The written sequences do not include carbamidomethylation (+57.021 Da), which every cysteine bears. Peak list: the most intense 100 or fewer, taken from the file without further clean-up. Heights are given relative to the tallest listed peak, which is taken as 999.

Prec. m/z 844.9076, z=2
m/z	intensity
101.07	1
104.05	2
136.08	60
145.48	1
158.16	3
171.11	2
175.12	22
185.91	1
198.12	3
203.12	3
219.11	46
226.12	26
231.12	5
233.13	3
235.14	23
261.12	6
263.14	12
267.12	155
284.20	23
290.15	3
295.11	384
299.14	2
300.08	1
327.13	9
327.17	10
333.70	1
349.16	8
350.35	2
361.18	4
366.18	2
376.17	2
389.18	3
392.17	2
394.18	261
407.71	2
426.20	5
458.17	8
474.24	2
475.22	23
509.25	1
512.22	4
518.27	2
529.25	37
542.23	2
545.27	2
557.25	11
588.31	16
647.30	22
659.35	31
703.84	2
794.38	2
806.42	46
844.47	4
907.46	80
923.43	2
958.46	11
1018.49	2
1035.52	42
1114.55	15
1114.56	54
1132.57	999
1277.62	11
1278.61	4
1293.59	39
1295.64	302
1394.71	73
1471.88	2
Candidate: YMVYPQTFALNADR
Reliability: very strong
Also possible: -
Modified residues: none; Chemical formula: C77H113N19O22S; Theoretical neutral mass: 1687.8028 Da; Intensity explained: 94%; Bond coverage: 12 of 13; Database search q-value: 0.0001; Protein: Large ribosomal subunit protein mL65 (MRPS30, Q9NP92); Residues: 91-104; Organism: Homo sapiens; Residues whose order the peaks leave open: Y1-M2
What each peak is:
- immonium Q, 101.07
- immonium M, 104.05
- immonium Y, 136.08
- y1, 175.12
- PQ-CO internal, 198.12
- MV-CO internal, 203.12
- FA internal, 219.11
- PQ internal, 226.12
- MV internal, 231.12
- YP-CO internal, 233.13
- VY-CO internal, 235.14
- YP internal, 261.12
- VY internal, 263.14
- a2, 267.12
- y2, 290.15
- b2, 295.11
- PQT internal, 327.17
- y3, 361.18
- a3, 366.18
- b3-H2O, 376.17
- YPQ internal, 389.18
- b3, 394.18
- PQTF internal, 474.24
- y4, 475.22
- y9++, 518.27
- a4, 529.25
- PQTFA internal, 545.27
- b4, 557.25
- y5, 588.31
- y6, 659.35
- y7, 806.42
- y8, 907.46
- y9-NH3, 1018.49
- y9, 1035.52
- y10-H2O, 1114.56
- y10, 1132.57
- y11-H2O, 1277.62
- y11, 1295.64
- y12, 1394.71

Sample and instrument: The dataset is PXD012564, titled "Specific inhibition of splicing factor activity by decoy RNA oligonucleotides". The biological material was derived from Homo sapiens. Recorded for this sample: strain: HEK293; material: nuclear extract; extract: biotinylated RNA oligonucleotide pull-down. Proteins were cut into peptides with trypsin. The peptides were measured on Q Exactive. Peaks come from MaxQuant's processed lists, in which most multiply charged fragments are given as 1+.